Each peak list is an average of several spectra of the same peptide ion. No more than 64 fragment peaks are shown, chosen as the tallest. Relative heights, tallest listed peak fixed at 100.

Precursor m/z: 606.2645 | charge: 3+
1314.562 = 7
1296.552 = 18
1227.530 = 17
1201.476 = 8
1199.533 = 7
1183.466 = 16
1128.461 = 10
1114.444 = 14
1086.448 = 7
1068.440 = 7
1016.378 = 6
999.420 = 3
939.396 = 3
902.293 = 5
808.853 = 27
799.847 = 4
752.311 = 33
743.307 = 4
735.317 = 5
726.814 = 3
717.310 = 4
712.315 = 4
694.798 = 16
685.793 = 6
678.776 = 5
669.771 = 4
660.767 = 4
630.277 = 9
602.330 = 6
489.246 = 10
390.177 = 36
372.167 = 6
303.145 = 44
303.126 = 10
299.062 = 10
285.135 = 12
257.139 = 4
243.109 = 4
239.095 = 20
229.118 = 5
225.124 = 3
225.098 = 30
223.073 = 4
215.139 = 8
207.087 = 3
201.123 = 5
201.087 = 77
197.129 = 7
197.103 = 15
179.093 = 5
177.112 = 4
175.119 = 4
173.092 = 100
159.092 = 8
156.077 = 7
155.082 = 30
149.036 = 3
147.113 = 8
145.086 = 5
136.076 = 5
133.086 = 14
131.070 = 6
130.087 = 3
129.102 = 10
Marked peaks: y2 +HF (303.145), y3 +S (390.177), y4 +V (489.246), y5 +L (602.330), y9++ (630.277), y10++ +E (694.798), y11++ +D (752.311), y12++ +L (808.853), b2 +AE (201.087), y2-H2O (285.135), y3-H2O (372.167), y10-H2O++ (685.793), y11-H2O++ (743.307), y12-H2O++ (799.847), a2 (173.092), int SH-CO (197.103), int LD-CO (201.123), int SH-H2O (207.087), int SH (225.098), int LD (229.118), imm Y (136.076)
Interpretation: AELDEY[Phospho]REELVSHF 0.99
PTMs: phosphorylation on Y6
Chemical formula: C77H114N19O30P
Matched intensity: 57%
Protein: Z-ring associated protein G (zapG, P0ADW3)
Residues: 43-56
Protein's organism: Escherichia coli
Order not shown by the fragments: A1-E2, Y6-E9, H13-F14

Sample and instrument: Sample species: Escherichia coli. Fragmentation | HCD.